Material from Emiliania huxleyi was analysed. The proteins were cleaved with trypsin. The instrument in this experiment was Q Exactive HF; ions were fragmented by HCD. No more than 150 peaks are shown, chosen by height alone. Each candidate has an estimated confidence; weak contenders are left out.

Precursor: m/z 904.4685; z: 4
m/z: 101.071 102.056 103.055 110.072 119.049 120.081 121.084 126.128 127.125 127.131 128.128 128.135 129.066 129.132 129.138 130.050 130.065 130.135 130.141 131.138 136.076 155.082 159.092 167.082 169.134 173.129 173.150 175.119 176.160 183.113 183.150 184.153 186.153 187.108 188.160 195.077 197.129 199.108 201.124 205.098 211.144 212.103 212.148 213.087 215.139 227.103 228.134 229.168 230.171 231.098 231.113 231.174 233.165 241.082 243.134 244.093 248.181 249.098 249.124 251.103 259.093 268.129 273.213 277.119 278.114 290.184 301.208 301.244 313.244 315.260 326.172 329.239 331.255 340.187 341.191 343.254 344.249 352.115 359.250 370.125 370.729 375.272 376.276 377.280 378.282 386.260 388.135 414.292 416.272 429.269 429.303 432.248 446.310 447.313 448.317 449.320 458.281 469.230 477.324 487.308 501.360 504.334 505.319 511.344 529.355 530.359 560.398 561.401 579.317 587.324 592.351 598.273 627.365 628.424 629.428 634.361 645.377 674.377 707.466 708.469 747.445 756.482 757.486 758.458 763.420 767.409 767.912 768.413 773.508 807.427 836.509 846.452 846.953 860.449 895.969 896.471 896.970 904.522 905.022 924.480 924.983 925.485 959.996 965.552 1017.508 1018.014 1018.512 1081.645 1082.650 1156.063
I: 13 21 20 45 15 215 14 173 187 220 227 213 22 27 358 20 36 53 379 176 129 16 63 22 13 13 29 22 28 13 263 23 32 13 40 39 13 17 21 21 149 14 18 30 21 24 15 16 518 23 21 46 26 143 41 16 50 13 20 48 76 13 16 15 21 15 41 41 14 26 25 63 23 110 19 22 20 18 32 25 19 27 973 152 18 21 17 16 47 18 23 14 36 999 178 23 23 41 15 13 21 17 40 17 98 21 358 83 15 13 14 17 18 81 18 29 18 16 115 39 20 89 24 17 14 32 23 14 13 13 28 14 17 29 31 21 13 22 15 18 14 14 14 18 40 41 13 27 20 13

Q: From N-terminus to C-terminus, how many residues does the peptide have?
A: Residues: 28.

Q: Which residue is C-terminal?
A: Lysine (K)

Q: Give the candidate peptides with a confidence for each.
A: (tmt)-VSIVQPLDEHGEWAGADYNPLEEEFLAK(tmt) (near certain, 99%)

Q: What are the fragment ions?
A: y1 376.28 | y2 447.31 | y3 560.40 | y4 707.47 | y5 836.51 | y6 965.55 | b1 329.24 | b2 416.27 | b3 529.36 | b4 628.42 | b5 756.48 | b8 1081.65 | b10^2 674.38 | b12^2 767.41 | b13^2 860.45 | b14^2 895.97 | b15^2 924.48 | b16^2 960.00 | b17^2 1017.51 | b19^2 1156.06 | y1-17 359.25 | y2-18 429.30 | b3-18 511.34 | a1 301.24 | a3 501.36 | int. AG 129.07 | int. SI-28 173.13 | int. SI-18 183.11 | int. PL-28 183.15 | int. SI 201.12 | int. PL 211.14 | int. NP 212.10 | int. LE-28 215.14 | int. VQ 228.13 | int. EE-28 231.10 | int. EE-18 241.08 | int. LE 243.13 | int. GAD 244.09 | int. EF-28 249.12 | int. EE 259.09 | int. EF 277.12 | int. YN 278.11 | int. PLD 326.17 | int. PLE 340.19 | int. EEE-18 370.13 | int. EEE 388.14 | int. PLEE 469.23 | int. PLEEE 598.27 | imm. Q 101.07 | imm. E 102.06 | imm. H 110.07 | imm. F 120.08 | imm. Y 136.08 | imm. W 159.09 | cleaved tag 230.17 | tag reporter 126.13 | tag reporter 127.13 | tag reporter 127.13 | tag reporter 128.13 | tag reporter 128.14 | tag reporter 129.13 | tag reporter 129.14 | tag reporter 130.14 | tag reporter 130.14 | tag reporter 131.14 | imm. F 13C 121.08 | int. PL-28 13C 184.15 | int. PL 13C 212.15 | cleaved tag 13C 231.17 | int. PLE 13C 341.19 | y1 13C 377.28 | y1 13C2 378.28 | y2 13C 448.32 | y2 13C2 449.32 | b3 13C 530.36 | y3 13C 561.40 | b4 13C 629.43 | y4 13C 708.47 | b5 13C 757.49 | b12^2 13C 767.91 | b12^2 13C2 768.41 | b14^2 13C 896.47 | b14^2 13C2 896.97 | b15^2 13C 924.98 | b15^2 13C2 925.49 | b17^2 13C 1018.01 | b17^2 13C2 1018.51 | b8 13C 1082.65

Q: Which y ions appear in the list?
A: y1, y2, y3, y4, y5 and y6.

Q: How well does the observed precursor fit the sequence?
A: The calculated m/z equals 904.4659; accordingly, the error equals +2.8 ppm.

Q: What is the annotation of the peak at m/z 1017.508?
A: The ion b17^2 accounts for m/z 1017.508: the first 17 residues (VSIVQPLDEHGEWAGAD), charge 2+.

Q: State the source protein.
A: Uncharacterized protein (EHUX00137_LOCUS23028, A0A6V2SBK9), residues 113 to 140; the same sequence is also encoded elsewhere (other genes: 2).